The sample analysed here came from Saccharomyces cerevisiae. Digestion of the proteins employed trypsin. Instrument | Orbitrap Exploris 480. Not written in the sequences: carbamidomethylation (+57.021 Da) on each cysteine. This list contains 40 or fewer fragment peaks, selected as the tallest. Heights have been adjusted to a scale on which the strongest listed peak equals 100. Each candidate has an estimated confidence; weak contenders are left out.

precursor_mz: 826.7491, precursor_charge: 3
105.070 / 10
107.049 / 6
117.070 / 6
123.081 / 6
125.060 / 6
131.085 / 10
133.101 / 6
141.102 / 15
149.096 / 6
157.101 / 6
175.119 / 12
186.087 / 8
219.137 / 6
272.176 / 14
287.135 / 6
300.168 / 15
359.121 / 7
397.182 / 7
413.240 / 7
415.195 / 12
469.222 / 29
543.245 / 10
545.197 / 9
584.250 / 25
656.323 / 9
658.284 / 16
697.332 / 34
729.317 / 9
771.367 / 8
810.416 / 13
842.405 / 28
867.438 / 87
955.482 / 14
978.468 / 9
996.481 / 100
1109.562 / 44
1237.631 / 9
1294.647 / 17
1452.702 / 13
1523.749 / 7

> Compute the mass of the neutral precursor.
Evaluating 3 × (m/z − 1.00728) gives 2477.225 Da.

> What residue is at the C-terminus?
Arginine, written R.

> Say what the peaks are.
996.481 y_8; 867.438 y_7; 1109.562 y_9; 697.332 y_5; 469.222 y_3; 842.405 b_7; 584.250 y_4; 1294.647 y_11; 658.284 b_5; 300.168 b_2; 272.176 a_2; 955.482 b_8; 810.416 y_6; 1452.702 y_13; 175.119 y_1; 415.195 b_3; 1237.631 y_10; 978.468 y_8-H2O; 545.197 int WDQD; 771.367 b_6; 186.087 int GQ; 1523.749 y_14; 359.121 int DQD; 397.182 b_3-H2O; 413.240 int DIAI; 287.135 int TGQ

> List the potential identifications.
{"LWDQDIAIAGTGQIEGLLDYMR": "99%"}

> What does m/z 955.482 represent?
m/z 955.482 is due to b_8, that is, the first 8 residues (LWDQDIAI), charge 1+.

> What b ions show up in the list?
b2, b3, b5, b6, b7 and b8.

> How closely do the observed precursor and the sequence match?
Calculated m/z: 826.7493; error: -0.2 ppm.